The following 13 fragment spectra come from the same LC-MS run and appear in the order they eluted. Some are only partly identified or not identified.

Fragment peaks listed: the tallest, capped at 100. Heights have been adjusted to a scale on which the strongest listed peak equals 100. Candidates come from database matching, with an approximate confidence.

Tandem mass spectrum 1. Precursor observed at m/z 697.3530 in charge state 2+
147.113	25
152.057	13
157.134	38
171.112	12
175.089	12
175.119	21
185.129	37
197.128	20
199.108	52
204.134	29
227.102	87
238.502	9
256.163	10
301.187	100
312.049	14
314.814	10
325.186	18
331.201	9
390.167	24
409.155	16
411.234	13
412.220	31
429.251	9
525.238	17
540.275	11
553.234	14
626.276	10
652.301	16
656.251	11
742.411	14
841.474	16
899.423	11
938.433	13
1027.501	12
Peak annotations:
y1: 147.113
VA internal: 171.112
a2: 199.108
y2: 204.134
b2: 227.102
y3: 301.187
b3: 390.167
y4-H2O: 411.234
y4-NH3: 412.220
y4: 429.251
a4: 525.238
b4: 553.234
b5: 652.301
y7: 742.411
y8: 841.474
Candidates, best first: {"PEYYVAEIQPGK": "99%"}
Molecular formula: C65H96N14O20
Protein match: Large ribosomal subunit protein uL16 (rplP, Q1LI44)
Residues: 90-101
Neutral mass: 1392.691 Da
Specificity: one end was not made by the enzyme

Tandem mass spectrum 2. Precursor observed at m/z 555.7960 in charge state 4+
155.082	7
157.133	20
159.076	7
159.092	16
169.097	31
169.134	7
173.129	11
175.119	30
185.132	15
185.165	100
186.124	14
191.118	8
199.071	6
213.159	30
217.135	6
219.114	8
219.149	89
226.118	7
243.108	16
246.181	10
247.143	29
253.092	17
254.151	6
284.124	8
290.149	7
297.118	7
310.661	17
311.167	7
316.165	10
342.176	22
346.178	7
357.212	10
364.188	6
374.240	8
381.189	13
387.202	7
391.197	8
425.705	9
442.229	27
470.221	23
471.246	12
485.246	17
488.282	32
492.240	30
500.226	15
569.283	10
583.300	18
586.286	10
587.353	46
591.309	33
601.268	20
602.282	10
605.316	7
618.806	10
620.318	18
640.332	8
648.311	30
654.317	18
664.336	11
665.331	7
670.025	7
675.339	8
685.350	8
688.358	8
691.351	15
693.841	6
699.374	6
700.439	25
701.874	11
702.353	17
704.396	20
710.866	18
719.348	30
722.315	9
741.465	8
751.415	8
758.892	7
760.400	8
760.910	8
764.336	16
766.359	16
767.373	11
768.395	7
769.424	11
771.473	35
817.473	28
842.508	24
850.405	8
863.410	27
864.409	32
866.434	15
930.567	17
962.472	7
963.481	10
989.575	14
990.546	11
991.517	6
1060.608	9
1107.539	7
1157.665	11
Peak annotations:
y1: 175.119
y2: 290.149
y3: 391.197
b4: 485.246
y4: 492.240
y5: 591.309
a5: 620.318
b5: 648.311
a6: 691.351
b12-NH3++: 693.841
y12++: 701.874
b12++: 702.353
y6: 704.396
b6: 719.348
y13++: 751.415
b13++: 758.892
y7: 817.473
y8: 930.567
Candidates, best first: {"VRDNYAVGDDK(cam)LLIVTTDR": "65%", "VRDNYAVGD(cam)DKLLIVTTDR": "5%", "something else": "30%"}
The doubt is over which residue is modified.
Neutral mass: 2219.155 Da

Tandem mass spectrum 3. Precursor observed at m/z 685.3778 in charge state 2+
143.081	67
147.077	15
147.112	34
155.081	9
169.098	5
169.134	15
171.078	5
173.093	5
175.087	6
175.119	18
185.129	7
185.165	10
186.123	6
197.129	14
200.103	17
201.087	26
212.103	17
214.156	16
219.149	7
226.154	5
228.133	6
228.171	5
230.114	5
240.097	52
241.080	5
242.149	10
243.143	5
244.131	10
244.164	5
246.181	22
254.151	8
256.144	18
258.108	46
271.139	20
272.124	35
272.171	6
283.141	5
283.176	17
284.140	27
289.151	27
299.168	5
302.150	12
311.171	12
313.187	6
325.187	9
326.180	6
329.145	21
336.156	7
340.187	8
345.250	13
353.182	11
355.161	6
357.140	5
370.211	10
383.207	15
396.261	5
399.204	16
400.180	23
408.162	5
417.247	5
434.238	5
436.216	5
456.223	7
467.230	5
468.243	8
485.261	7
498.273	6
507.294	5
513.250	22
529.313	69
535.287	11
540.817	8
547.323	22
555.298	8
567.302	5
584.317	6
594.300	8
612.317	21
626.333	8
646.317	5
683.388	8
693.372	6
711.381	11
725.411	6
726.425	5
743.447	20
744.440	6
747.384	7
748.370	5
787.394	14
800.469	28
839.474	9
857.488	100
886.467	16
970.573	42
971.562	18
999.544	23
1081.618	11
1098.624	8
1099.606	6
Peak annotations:
b2: 143.081
y1: 147.112
GGP internal: 212.103
LGG internal: 228.133
y2-H2O: 228.171
a3: 244.131
y2: 246.181
GPV internal: 254.151
b3: 272.124
GGPV internal: 311.171
LGGP internal: 325.187
AEQ internal: 329.145
y3: 345.250
PVW(ox) internal: 399.204
b4: 400.180
GPVW(ox) internal: 456.223
PVW(ox)V internal: 498.273
y4-H2O: 529.313
y4: 547.323
y6-NH3: 726.425
y6: 743.447
y7: 800.469
y8: 857.488
y9: 970.573
y10: 1098.624
Candidates, best first: {"AAEQLGGPVW(ox)VVK": "75%", "something else": "25%"}
Neutral mass: 1368.741 Da

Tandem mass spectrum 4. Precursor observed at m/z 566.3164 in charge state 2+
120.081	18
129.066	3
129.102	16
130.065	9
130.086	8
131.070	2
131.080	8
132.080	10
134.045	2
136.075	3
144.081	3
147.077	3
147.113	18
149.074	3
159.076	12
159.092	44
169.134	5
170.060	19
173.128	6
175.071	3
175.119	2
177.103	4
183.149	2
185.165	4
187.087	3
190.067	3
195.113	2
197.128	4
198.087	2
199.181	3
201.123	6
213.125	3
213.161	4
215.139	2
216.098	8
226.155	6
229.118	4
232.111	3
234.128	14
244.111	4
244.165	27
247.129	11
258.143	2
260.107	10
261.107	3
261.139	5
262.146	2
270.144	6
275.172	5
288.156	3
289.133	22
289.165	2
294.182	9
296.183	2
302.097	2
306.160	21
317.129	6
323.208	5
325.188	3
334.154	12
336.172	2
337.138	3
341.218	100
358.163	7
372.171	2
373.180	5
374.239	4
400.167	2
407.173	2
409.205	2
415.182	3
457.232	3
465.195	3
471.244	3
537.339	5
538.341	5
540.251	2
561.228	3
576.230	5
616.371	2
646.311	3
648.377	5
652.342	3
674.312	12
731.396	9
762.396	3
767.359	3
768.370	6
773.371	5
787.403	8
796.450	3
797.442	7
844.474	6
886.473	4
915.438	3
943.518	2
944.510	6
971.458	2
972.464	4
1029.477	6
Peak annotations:
y1-H2O: 129.102
y1-NH3: 130.086
a2: 147.077
y1: 147.113
b2: 175.071
y3-NH3: 258.143
b3-H2O: 270.144
y3: 275.172
b3: 288.156
y4: 374.239
y6: 616.371
y7: 731.396
y8: 844.474
Candidates, best first: {"SSILDLEVAGK": "90%"}
Molecular formula: C49H86N12O18
Protein match: Large ribosomal subunit protein bL25 (rplY, Q1LRQ2)
Residues: 57-67
Neutral mass: 1130.618 Da
Specificity: one end was not made by the enzyme

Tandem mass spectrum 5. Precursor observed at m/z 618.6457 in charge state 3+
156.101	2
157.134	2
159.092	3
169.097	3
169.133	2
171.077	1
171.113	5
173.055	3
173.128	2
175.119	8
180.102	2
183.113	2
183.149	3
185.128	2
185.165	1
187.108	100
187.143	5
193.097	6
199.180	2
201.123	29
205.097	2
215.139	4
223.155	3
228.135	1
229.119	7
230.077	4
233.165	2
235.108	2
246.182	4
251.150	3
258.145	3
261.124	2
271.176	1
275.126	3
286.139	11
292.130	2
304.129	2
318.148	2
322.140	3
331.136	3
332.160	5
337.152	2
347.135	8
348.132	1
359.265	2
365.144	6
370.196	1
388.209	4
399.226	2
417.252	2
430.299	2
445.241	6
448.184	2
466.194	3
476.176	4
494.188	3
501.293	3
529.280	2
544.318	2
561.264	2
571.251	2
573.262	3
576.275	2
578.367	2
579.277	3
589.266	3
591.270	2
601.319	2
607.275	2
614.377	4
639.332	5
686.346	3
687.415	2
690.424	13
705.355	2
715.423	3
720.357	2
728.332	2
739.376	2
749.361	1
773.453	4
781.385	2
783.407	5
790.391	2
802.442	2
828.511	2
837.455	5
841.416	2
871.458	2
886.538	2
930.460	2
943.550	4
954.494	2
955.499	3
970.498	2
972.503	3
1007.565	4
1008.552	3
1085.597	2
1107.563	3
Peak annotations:
y2-H2O: 169.097
b2: 173.055
y2: 187.108
b3: 230.077
y3: 258.145
GYT-H2O internal: 304.129
GYT internal: 322.140
IHH internal: 388.209
a5: 466.194
b5-H2O: 476.176
b5: 494.188
LIHH internal: 501.293
a6: 579.277
b6-H2O: 589.266
b6: 607.275
b12++: 639.332
b7: 720.357
b9: 970.498
b10: 1107.563
Candidates, best first: {"GDGYTILIHHIGMSTAPA": "99%"}
Molecular formula: C82H128N22O25S
Protein match: Extra-cytoplasmic Solute Receptor (bug, Q1LS60)
Residues: 87-104
Neutral mass: 1852.915 Da
Specificity: one end was not made by the enzyme

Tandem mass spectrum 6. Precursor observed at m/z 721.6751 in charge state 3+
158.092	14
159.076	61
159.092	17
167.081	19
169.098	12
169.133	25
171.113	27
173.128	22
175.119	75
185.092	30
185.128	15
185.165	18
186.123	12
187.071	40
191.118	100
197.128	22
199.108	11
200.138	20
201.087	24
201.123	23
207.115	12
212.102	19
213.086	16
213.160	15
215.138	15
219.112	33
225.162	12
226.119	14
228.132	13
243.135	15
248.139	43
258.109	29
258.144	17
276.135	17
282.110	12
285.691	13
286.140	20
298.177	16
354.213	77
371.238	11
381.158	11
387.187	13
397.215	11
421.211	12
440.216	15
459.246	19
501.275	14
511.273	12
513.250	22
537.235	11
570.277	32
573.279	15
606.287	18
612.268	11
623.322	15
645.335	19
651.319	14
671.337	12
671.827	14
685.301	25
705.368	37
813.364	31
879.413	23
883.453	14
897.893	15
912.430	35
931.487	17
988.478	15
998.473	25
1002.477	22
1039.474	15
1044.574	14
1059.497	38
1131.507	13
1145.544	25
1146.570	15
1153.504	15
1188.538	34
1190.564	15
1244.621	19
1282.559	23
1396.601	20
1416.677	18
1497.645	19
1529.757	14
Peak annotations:
y1-NH3: 158.092
y1: 175.119
a2: 191.118
b2: 219.112
a3: 248.139
GEA internal: 258.109
b3: 276.135
GLD internal: 286.140
TGLD internal: 387.187
y4: 570.277
y10++: 651.319
y5: 685.301
y6: 813.364
y7: 912.430
y8: 1059.497
y9: 1188.538
y11: 1416.677
y12: 1529.757
Candidates, best first: {"AFGEATGLDLEFVQDNH(cam)SR": "65%", "AFGEATGLDLEFVQD(cam)NHSR": "5%", "something else": "30%"}
The doubt is over which residue is modified.
Neutral mass: 2162.003 Da

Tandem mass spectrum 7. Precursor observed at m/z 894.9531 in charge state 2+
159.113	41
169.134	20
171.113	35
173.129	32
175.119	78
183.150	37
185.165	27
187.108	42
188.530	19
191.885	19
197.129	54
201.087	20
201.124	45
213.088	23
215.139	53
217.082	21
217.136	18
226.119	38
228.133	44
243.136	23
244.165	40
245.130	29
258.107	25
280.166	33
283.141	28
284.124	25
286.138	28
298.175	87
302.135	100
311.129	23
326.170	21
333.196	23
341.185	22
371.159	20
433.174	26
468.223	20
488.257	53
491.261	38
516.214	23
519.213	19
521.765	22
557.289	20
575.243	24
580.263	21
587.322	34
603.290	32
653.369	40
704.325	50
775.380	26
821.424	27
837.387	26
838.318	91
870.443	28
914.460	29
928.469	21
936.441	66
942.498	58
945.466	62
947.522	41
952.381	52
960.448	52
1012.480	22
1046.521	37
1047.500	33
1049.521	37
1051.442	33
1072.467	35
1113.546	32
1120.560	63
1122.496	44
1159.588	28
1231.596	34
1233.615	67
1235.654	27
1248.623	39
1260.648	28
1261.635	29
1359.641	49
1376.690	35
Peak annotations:
a2: 159.113
b2: 187.108
b3-H2O: 284.124
b3: 302.135
y2: 333.196
y4: 491.261
y8: 945.466
y9: 1046.521
y10: 1159.588
y11: 1260.648
Candidates, best first: {"SVDLNTLTPEEVASWK": "90%"}
Molecular formula: C79H125N19O28
Protein match: Fumarate hydratase class I (fumA, Q1LL24)
Residues: 331-346
Neutral mass: 1787.892 Da

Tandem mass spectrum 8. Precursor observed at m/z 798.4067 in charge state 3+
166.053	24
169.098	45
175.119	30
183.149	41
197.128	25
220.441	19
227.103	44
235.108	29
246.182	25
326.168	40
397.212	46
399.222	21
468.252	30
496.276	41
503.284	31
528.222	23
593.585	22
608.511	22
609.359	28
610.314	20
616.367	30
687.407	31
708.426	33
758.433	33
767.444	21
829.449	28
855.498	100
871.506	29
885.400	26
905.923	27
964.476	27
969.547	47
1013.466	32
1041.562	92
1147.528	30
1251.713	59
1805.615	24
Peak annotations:
a2: 183.149
y2: 246.182
PEVA internal: 397.212
PEVAV internal: 496.276
y5: 503.284
b6: 609.359
y6: 616.367
y7: 687.407
b7: 708.426
y8: 758.433
y9: 855.498
b8: 871.506
y10: 969.547
Candidates, best first: {"LPEVAVVYAYGN(deam)M(ox)NPAAIDAAVK": "85%", "something else": "15%"}
Molecular formula: C108H169N25O34S
Protein match: Periplasmic L-asparaginase II (ansB, Q1LN10)
Residues: 260-282
Neutral mass: 2392.198 Da

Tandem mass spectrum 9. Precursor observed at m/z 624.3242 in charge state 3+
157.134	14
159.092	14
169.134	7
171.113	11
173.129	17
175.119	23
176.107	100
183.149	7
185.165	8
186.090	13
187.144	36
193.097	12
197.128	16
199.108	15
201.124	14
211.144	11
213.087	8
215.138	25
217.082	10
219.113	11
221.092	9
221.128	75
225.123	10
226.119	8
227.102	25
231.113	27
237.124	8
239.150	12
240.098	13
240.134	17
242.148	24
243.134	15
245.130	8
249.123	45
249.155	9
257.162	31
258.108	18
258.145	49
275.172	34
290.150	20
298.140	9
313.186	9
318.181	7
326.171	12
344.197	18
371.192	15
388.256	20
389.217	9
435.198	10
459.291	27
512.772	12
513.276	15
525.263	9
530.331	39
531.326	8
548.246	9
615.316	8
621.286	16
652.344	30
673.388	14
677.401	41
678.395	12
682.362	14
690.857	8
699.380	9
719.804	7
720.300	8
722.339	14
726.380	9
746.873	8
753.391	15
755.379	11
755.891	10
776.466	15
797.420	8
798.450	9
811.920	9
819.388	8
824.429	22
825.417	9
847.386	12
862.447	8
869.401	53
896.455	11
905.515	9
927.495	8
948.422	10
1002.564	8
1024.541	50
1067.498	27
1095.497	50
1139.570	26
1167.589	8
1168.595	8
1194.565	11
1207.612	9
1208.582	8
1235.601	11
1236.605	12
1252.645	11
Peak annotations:
a2: 221.128
b2-H2O: 231.113
b2: 249.123
y2-H2O: 257.162
y2-NH3: 258.145
y2: 275.172
FAA internal: 290.150
AIQ internal: 313.186
VFA internal: 318.181
PEV internal: 326.171
b3-H2O: 344.197
IEQ internal: 371.192
y3: 388.256
VFAA internal: 389.217
y4: 459.291
y5: 530.331
PEVFAA internal: 615.316
y6: 677.401
y12++: 690.857
y13-NH3++: 746.873
y13++: 755.379
y7: 776.466
y14++: 811.920
y15++: 862.447
b7: 869.401
y8: 905.515
y9: 1002.564
a9: 1067.498
b9: 1095.497
y10: 1139.570
b10: 1194.565
y11: 1252.645
Candidates, best first: {"FTIEQIDPEVFAAIQK plus a sodium ion in place of a proton (+21.982 Da), site not determined": "90%"}
Protein match: Serine hydroxymethyltransferase (glyA, Q1LJX3)
Residues: 100-115
Neutral mass: 1869.951 Da

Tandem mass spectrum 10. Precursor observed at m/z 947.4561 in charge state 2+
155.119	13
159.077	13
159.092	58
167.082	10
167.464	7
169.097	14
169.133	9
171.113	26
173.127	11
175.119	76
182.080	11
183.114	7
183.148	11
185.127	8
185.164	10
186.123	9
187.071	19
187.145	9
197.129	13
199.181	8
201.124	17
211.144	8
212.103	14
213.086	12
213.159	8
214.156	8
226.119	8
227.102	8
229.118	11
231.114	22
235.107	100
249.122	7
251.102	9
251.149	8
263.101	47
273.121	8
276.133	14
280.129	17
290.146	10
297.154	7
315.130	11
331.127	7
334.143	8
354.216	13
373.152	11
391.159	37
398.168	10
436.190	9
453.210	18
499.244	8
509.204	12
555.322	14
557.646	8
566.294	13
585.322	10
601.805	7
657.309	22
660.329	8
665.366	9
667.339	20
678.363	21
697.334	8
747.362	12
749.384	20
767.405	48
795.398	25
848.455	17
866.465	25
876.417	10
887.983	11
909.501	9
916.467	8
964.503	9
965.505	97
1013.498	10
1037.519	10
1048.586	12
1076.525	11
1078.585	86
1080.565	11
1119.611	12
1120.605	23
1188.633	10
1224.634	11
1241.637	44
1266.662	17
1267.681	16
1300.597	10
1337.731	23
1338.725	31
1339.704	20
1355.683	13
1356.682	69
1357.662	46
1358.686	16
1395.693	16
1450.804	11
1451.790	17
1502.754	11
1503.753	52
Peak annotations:
y1: 175.119
a2: 235.107
b2: 263.101
y2-NH3: 273.121
y2: 290.146
b3-H2O: 373.152
b3: 391.159
y3-NH3: 436.190
y3: 453.210
y4: 566.294
y5: 667.339
y6: 795.398
y8: 965.505
y9: 1078.585
y10-NH3: 1224.634
y10: 1241.637
y11: 1356.682
y12: 1503.753
Candidates, best first: {"DFQFN(deam)YLGLQTLYDR": "90%"}
Molecular formula: C88H124N20O27
Protein match: Ribonucleoside-diphosphate reductase (nrdA, Q1LIR6)
Residues: 295-309
Neutral mass: 1892.898 Da

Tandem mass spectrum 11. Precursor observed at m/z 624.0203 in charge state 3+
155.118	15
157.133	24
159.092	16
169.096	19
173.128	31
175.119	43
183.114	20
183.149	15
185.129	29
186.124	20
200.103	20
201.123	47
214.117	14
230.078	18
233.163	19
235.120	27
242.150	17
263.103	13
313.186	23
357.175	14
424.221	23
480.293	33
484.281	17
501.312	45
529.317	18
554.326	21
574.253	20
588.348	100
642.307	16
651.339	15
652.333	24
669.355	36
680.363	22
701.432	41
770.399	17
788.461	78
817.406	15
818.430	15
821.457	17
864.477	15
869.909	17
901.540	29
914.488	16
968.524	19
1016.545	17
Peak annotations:
AL-CO internal: 157.133
LS-CO internal: 173.128
y1: 175.119
LS-H2O internal: 183.114
AL internal: 185.129
b2: 200.103
LS internal: 201.123
GVG internal: 214.117
LQ internal: 242.150
b3: 313.186
QLD internal: 357.175
b4-NH3: 424.221
y5-NH3: 484.281
y5: 501.312
b5: 554.326
y6: 588.348
b6-H2O: 651.339
b6-NH3: 652.333
b6: 669.355
y7: 701.432
y8: 788.461
y9: 901.540
b9: 968.524
Candidates, best first: {"QALQLDIADLSLSGVGLR with an M+1 precursor": "99%"}
Molecular formula: C81H141N23O27
Protein match: Flagellar brake protein YcgR (ycgR, Q1LAQ0)
Residues: 169-186
Neutral mass: 1869.039 Da (M+1 peak)

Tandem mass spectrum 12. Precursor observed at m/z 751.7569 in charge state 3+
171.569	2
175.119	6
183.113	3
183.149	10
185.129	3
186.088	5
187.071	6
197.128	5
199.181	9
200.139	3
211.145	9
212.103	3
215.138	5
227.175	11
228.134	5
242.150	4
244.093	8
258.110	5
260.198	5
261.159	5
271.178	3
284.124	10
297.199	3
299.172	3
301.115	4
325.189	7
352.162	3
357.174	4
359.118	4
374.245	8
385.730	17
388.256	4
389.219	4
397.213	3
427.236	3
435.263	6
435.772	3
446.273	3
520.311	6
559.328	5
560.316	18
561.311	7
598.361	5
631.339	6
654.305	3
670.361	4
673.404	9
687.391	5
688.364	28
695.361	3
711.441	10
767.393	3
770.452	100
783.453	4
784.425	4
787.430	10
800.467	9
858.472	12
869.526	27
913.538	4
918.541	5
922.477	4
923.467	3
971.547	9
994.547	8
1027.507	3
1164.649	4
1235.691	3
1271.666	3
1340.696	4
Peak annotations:
y1: 175.119
PL-CO internal: 183.149
AI internal: 185.129
QG internal: 186.088
GE internal: 187.071
VP internal: 197.128
a2: 199.181
LN-CO internal: 200.139
PL internal: 211.145
b2: 227.175
LN internal: 228.134
LQ internal: 242.150
LF internal: 261.159
LQG internal: 299.172
PLN internal: 325.189
GEN(deam)G internal: 359.118
b3: 374.245
y7++: 385.730
FLQ internal: 389.219
y8++: 435.263
y4: 446.273
y10++: 520.311
y5: 560.316
b5-NH3: 598.361
y6: 673.404
y7: 770.452
b8: 800.467
y8: 869.526
b9: 913.538
b13: 1271.666
Candidates, best first: {"ILFLQGGAIGEN(deam)GIVPLNLASR": "98%"}
Molecular formula: C102H169N27O30
Protein match: Phosphoserine aminotransferase (serC, Q1LQH5)
Residues: 85-106
Neutral mass: 2252.249 Da

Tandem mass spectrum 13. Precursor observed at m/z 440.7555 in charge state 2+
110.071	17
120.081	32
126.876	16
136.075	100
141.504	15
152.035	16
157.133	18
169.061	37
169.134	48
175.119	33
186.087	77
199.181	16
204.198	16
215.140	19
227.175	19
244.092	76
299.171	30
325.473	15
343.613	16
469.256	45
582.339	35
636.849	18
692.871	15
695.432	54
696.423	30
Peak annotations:
immonium F: 120.081
b2-NH3: 169.061
y1: 175.119
b2: 186.087
LI-CO internal: 199.181
LI internal: 227.175
b3: 299.171
y3: 469.256
y4: 582.339
Candidates, best first: {"GQLIFFR": "95%"}
Molecular formula: C43H65N11O9
Neutral mass: 879.496 Da
Specificity: one end was not made by the enzyme

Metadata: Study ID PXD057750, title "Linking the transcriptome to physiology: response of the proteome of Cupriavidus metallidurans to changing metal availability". Organism: Cupriavidus metallidurans CH34. Experimental condition: medium: Tris-buffered mineral salt medium with sodium gluconate. Enzymatic digestion was performed using trypsin. Which instrument and fragmentation? Orbitrap Exploris 480 and HCD.